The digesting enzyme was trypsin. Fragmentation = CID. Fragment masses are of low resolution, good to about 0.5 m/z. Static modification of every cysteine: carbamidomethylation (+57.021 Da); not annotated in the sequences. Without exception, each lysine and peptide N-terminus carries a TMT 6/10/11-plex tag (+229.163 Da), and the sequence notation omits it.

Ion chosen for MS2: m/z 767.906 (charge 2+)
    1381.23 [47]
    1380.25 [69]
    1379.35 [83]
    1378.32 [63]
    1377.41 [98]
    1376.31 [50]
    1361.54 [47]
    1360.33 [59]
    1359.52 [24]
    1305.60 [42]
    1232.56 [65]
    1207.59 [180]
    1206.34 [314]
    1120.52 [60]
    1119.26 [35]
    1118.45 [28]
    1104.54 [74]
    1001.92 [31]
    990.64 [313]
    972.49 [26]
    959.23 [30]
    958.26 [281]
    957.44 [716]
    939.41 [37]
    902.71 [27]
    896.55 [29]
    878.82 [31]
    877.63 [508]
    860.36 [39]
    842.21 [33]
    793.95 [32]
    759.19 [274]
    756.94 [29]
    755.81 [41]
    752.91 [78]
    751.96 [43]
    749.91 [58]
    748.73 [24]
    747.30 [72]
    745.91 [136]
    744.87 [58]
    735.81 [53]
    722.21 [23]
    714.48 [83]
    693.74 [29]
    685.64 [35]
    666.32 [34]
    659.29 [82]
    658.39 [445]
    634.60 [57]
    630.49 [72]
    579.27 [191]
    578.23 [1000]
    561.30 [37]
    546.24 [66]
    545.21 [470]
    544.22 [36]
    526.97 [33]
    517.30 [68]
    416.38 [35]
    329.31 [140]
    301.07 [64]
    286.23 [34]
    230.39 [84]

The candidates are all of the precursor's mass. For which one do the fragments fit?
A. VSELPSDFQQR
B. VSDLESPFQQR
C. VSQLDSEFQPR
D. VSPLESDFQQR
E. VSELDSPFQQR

It is A, VSELPSDFQQR. Matched b and y fragment ions: 16 for A, 10 for B, 7 for C, 12 for D and 14 for E.

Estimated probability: 99%
Identified fragments: 578.23 [y4], 877.63 [y7], 990.64 [y8], 1206.34 [y10], 329.31 [b1], 416.38 [b2], 545.21 [b3], 658.39 [b4], 957.44 [b7], 1104.54 [b8], 1232.56 [b9], 286.23 [y2-17], 561.30 [y4-17], 860.36 [y7-17], 972.49 [y8-18], 939.41 [b7-18], 301.07 [a1], 517.30 [a3], 630.49 [a4], 759.19 [parent-18^2], 546.24 [b3 M+1], 579.27 [y4 M+1], 659.29 [b4 M+1], 878.82 [y7 M+1], 958.26 [b7 M+1]